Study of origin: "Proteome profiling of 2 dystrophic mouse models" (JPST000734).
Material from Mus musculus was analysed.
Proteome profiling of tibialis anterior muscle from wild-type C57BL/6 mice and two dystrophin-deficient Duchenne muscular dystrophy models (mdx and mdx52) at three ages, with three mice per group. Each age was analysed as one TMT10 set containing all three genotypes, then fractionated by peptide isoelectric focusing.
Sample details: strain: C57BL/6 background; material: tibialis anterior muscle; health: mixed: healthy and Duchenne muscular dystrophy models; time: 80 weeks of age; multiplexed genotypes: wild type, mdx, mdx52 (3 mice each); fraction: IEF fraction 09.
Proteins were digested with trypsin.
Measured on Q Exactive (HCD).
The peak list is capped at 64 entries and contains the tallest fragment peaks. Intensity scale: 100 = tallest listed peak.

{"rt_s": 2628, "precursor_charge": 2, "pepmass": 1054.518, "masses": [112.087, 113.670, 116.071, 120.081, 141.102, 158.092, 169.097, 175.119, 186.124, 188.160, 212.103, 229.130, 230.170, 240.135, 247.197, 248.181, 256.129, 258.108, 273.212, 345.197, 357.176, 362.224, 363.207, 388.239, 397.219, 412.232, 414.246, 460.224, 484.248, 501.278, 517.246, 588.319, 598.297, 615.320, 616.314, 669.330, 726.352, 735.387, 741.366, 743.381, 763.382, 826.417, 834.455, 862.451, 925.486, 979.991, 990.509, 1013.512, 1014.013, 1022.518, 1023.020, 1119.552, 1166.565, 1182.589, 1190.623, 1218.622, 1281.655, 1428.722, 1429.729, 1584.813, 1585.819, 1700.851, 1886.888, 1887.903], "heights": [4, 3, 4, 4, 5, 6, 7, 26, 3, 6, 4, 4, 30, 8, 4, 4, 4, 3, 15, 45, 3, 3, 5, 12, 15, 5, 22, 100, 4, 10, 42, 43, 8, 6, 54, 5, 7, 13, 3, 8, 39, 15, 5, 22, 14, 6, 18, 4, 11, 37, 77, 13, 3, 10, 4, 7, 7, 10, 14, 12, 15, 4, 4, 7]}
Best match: (+229.16)-DDGVFVQEVM(+15.99)QNSPAAR
Chance of being right: 99%
Molecular formula: C86[13C]4H143N24[15N]O31S
Share of listed intensity explained: 88%
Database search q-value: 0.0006
Protein: AHNAK nucleoprotein (Ahnak, E9Q616)
Organism: Mus musculus
Neutral mass: 2107.021 Da
Order taken from the database: P14-A16
Labelled peaks: 112.087 R-NH3 immonium | 120.081 F immonium | 141.102 internal PA-CO | 158.092 y1-NH3 | 169.097 internal PA | 175.119 y1 | 229.130 y2-NH3 | 230.170 whole tag | 240.135 internal PAA | 256.129 internal SPA | 258.108 internal QE | 345.197 b1 | 357.176 internal VQE | 397.219 y4-NH3 | 414.246 y4 | 460.224 b2 | 484.248 y5-NH3 | 501.278 y5 | 517.246 b3 | 588.319 a4 | 598.297 b4-H2O | 615.320 y6 | 616.314 b4 | 726.352 y7-NH3 | 735.387 a5 | 743.381 y7 | 763.382 b5 | 826.417 y8-CH4SO | 834.455 a6 | 862.451 b6 | 925.486 y9-CH4SO | 990.509 b7 | 1022.518 parent-CH4SO^2 | 1023.020 parent-CH4SO^2 M+1 | 1119.552 b8 | 1182.589 y11-CH4SO | 1190.623 a9 | 1218.622 b9 | 1281.655 y12-CH4SO | 1428.722 y13-CH4SO | 1429.729 y13-CH4SO M+1 | 1584.813 y15-CH4SO | 1585.819 y15-CH4SO M+1